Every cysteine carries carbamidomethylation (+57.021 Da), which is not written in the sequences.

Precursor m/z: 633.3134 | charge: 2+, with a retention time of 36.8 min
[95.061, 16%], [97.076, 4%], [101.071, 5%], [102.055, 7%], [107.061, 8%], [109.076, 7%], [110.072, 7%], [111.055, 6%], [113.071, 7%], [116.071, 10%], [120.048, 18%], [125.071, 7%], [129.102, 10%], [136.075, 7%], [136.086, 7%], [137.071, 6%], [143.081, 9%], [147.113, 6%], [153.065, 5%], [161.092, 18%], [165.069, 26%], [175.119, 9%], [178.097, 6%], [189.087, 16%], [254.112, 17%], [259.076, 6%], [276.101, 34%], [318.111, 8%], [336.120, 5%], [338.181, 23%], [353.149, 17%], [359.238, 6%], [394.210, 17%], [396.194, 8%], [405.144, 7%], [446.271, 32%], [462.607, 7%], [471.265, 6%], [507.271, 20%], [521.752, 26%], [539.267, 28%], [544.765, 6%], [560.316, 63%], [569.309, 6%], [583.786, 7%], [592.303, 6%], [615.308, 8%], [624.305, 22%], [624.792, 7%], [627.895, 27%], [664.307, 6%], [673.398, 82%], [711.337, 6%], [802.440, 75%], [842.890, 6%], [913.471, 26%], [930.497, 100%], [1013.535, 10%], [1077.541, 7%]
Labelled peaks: y8 = 930.497; y6 = 673.398; y7 = 802.440; y5 = 560.316; M[Oxidation]Q internal = 276.101; y4 = 446.271; y9++ = 539.267; y8-NH3 = 913.471; p-H2O++ = 624.305; y9-CH4SO++ = 507.271; a2 = 161.092; b2 = 189.087; y9-CH4SO = 1013.535; b3-H2O = 318.111; M[Oxidation]QE internal = 405.144; imm(E) = 102.055; y9 = 1077.541; p-NH3++ = 624.792; y3 = 359.238; LNSR internal = 471.265; b3 = 336.120; imm(Q) = 101.071
Possible peptides:
1. STM[Oxidation]QELNSRLA (confidence 0.99)
Mods: oxidation on M3 | Calculated monoisotopic mass: 1264.6082 Da | Matched intensity: 61% | Protein match: Keratin, type I cytoskeletal 9 (KRT9, P35527) | Neutral mass: 1264.612 Da | Residues the ladder does not order: S1-T2, R9-A11

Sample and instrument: The study's record names Homo sapiens and Mus musculus. The sample: material: cortex; genotype: wild type; treatment: immunoprecipitation with anti-DDX3X; time: adult; extract: immunoprecipitate. Enzymatic digestion was performed using trypsin. Acquisition details: instrument Q Exactive, fragmentation HCD.